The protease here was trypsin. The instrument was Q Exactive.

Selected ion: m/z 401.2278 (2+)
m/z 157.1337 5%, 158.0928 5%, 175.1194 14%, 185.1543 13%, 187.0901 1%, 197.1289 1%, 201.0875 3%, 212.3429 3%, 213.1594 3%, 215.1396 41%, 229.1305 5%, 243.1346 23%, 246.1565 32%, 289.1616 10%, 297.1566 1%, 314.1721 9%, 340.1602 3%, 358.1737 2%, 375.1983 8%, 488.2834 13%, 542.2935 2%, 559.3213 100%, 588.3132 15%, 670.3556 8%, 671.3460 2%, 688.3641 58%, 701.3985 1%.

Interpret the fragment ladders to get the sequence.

The precursor ion (m/z 401.2278, charge 2+) has a neutral mass of 800.441 Da.

y series | from C-terminus | start H2O + H+ (19.018):
y1 175.1194: +156.1016 = R
y2 246.1565: +71.0371 = A
y3 375.1983: +129.0418 = E
y4 488.2834: +113.0851 = L/I
y5 559.3213: +71.0379 = A
y6 688.3641: +129.0428 = E
MH+ minus the last y ion: 113.08 = L/I

Starting from a proton (1.007), the b series reads from the N-terminus:
b2 243.1346: +242.1273 = a mass that would fit E + L/I, or K + N
b3 314.1721: +71.0375 = A

Peptide match IEALEAR; calc. mass 800.439 Da. The masses do not tell L from I, so that choice is not read from the ladders.

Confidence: 0.99
Annotation: 559.32 -> y5, 688.36 -> y6, 215.14 -> a2, 246.16 -> y2, 243.13 -> b2, 175.12 -> y1, 488.28 -> y4, 314.17 -> b3, 670.36 -> y6-H2O, 375.20 -> y3, 229.13 -> y2-NH3, 158.09 -> y1-NH3, 201.09 -> internal-EA, 542.29 -> y5-NH3, 358.17 -> y3-NH3